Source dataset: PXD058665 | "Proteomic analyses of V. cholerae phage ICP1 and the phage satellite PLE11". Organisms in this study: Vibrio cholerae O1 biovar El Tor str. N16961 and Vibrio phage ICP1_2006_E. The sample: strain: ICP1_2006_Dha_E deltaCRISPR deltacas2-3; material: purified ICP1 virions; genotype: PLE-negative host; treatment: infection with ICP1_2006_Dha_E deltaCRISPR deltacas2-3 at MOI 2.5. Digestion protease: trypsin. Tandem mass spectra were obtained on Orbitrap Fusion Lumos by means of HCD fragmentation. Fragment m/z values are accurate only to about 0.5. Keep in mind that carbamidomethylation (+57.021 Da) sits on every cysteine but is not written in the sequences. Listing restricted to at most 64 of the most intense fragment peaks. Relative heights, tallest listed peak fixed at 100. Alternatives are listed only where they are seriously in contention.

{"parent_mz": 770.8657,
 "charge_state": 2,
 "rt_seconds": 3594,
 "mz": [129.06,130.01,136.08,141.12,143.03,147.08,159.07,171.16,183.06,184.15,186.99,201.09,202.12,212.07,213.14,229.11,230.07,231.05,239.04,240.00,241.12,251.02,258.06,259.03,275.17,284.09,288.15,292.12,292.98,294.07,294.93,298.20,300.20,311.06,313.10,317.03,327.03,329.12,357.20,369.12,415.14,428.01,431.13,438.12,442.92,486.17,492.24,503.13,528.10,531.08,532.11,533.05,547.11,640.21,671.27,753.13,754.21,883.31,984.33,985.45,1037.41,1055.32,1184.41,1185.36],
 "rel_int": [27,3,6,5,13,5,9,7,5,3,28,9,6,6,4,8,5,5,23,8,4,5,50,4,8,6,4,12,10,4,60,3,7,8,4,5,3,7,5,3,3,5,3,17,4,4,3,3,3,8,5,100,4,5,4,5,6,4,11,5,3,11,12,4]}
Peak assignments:
ion	m/z
y1	147.08
y2	275.17
y3	438.12
y6	754.21
y8	984.33
y9	1055.32
y9++	528.10
y10	1184.41
b2	186.99
b3	258.06
b4	357.20
b5	486.17
y1-H2O	129.06
y9-H2O	1037.41
a2	159.07
a4	329.12
imm. Y	136.08
y8 M+1	985.45
y10 M+1	1185.36
Shortlist:
* ADAVEATENSDYKK [confident]
Mods: none
Molecular formula: C64H101N17O27
Bond coverage: 9 of 13
Protein match: Conserved structural protein (ORF84, F1D1A6)
Position in protein: 217-230
Measured neutral mass: 1539.717 Da
Specificity: one end was not made by the enzyme
Residues the ladder does not order: A1-D2, T7-E8, N9-D11